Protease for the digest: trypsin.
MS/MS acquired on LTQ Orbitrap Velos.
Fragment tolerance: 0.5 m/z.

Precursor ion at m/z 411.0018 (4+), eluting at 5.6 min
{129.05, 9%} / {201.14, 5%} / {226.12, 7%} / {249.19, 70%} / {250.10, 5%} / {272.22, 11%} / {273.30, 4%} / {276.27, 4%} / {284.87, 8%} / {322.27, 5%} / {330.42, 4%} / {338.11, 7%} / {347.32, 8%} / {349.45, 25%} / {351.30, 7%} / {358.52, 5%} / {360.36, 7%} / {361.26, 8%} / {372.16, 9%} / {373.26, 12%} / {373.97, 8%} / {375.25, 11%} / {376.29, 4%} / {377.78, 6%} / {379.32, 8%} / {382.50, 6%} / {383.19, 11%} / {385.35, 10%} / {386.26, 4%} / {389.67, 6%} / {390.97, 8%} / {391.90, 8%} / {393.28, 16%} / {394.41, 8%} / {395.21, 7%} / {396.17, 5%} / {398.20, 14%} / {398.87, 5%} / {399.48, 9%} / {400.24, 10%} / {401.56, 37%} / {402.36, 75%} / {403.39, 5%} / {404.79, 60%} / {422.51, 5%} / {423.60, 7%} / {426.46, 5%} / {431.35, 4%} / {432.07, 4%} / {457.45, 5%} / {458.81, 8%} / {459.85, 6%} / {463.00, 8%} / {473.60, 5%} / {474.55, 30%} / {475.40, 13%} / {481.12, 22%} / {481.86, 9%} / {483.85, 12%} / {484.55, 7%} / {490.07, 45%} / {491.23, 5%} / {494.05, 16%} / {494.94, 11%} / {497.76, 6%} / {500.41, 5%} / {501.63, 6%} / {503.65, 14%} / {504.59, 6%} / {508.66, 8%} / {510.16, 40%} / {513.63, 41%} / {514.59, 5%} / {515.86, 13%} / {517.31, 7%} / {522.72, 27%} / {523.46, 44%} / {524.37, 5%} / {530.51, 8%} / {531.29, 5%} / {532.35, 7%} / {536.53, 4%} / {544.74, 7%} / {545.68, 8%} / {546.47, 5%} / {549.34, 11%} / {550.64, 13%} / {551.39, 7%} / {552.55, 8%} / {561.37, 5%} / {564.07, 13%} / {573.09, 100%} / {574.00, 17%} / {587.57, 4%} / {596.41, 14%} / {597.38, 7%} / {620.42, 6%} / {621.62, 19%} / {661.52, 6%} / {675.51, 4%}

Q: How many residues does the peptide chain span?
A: A total of 15 residues.

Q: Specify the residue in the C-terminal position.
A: R (arginine).

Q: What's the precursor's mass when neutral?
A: Subtract 1.00728 from the m/z and multiply the result by 4: 1639.978 Da.

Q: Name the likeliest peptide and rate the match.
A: LSAKPVPPKPEPKPR
Probability correct: 0.99
Also possible: none

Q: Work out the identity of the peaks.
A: [(573.09, "y10++ or b11++"), (249.19, "b5++ or y4++"), (490.07, "b14+++"), (523.46, "y9++"), (510.16, "y14+++"), (474.55, "y8++"), (621.62, "y11++ or b12++"), (596.41, "b6"), (383.19, "b4-NH3 or y3-NH3"), (272.22, "y2 or b3"), (400.24, "y3 or b4"), (347.32, "b7++"), (508.66, "b10++"), (597.38, "b6 13C"), (201.14, "b2")]

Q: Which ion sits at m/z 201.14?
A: That peak, m/z 201.14, is b2: the first 2 residues (LS), charge 1+.

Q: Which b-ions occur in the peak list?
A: b2, b6, b7, b10 and b14.